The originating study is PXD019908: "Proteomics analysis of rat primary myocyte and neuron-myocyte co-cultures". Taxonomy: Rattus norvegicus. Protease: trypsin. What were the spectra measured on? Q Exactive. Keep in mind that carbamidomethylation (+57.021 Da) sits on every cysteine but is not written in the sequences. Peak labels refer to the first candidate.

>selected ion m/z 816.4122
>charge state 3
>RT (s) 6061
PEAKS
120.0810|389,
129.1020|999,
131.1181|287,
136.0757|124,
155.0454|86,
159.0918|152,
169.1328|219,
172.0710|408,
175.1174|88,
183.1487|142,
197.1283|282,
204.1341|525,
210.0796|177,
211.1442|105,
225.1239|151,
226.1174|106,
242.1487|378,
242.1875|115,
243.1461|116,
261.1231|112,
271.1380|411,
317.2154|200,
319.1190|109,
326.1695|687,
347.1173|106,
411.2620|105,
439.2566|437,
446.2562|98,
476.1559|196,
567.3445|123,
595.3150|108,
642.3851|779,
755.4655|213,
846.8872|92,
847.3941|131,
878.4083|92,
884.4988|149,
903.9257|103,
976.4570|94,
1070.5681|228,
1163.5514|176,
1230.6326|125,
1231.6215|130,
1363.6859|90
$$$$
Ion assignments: none made
Plausible peptides: none found
Measured neutral mass: 2446.215 Da